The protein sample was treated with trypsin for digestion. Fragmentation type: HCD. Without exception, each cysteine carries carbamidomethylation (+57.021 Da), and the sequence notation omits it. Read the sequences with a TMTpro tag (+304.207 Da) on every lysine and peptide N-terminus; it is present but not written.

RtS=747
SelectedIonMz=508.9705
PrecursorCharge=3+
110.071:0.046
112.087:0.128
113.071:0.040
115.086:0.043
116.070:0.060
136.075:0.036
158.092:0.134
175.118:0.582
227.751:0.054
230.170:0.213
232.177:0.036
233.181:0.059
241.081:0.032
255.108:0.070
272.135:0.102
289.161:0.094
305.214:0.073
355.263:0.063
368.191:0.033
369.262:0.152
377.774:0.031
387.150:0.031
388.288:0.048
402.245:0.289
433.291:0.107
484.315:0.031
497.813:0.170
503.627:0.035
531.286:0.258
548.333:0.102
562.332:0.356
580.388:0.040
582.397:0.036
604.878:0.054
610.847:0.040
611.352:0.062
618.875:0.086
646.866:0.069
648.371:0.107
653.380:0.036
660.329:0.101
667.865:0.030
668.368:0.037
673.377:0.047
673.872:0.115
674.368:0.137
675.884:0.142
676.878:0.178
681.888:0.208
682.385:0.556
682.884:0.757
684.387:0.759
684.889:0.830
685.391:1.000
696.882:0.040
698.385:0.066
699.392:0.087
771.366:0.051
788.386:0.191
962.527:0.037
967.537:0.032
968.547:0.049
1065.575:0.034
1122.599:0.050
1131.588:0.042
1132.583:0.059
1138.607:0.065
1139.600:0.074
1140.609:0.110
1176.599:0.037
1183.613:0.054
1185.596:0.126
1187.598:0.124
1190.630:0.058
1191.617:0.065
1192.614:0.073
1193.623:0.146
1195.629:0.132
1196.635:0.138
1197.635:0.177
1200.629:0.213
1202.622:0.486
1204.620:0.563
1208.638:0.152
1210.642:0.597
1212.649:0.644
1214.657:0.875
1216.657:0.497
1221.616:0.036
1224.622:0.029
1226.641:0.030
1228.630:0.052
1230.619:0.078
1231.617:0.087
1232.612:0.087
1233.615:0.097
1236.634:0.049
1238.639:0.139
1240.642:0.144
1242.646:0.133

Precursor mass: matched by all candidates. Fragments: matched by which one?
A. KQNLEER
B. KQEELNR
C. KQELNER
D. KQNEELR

Selected: B, KQEELNR. Matched b and y ions stand at 5 for A, 11 for B, 7 for C and 5 for D.

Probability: 99%
Assigned peaks: {"imm(R-NH3)": 112.087, "y1-NH3": 158.092, "y1": 175.118, "y2-NH3": 272.135, "y2": 289.161, "whole tag": 305.214, "b1 2+": 369.262, "y3": 402.245, "b2 2+": 433.291, "b3 2+": 497.813, "y4": 531.286, "b4 2+": 562.332, "b5 2+": 618.875, "y5": 660.329, "y6-NH3": 771.366, "y6": 788.386}